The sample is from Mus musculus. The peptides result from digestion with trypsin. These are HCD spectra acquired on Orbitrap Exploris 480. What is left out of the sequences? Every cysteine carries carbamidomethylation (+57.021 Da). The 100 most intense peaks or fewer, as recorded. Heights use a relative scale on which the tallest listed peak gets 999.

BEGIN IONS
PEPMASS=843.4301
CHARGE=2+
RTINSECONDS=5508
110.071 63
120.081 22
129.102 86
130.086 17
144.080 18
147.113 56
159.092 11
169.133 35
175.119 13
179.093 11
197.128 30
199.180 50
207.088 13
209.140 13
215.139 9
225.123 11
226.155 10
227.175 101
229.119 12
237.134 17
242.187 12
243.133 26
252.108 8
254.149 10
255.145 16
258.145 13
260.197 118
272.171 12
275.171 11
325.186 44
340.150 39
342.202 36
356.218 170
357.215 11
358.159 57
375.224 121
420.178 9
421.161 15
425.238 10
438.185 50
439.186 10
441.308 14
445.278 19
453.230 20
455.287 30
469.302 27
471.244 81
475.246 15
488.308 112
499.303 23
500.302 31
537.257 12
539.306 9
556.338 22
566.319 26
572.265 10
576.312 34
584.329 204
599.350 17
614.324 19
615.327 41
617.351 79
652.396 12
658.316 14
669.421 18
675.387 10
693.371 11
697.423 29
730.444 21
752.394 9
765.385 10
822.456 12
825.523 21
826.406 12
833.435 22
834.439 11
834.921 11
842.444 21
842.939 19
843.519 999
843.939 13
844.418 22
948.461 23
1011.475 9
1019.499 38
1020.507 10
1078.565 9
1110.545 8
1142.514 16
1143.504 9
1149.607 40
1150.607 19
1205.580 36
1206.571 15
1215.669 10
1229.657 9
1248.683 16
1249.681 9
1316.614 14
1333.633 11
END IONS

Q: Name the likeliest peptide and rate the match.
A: WNHVAQQFVMGQLK
Match confidence: 99%

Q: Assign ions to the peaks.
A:
mz,ion
147.113,y1
260.197,y2
445.278,y4
576.312,y5
675.387,y6
822.456,y7
1078.565,y9
1149.607,y10
1248.683,y11
693.371,y12^2
438.185,b3
537.257,b4
1011.475,b8
1110.545,b9
129.102,y1-H2O
130.086,y1-NH3
242.187,y2-H2O
420.178,b3-H2O
421.161,b3-NH3
834.921,parent-NH3^2
110.071,imm(H)
120.081,imm(F)
159.092,imm(W)
439.186,b3 iso1
1150.607,y10 iso1
1249.681,y11 iso1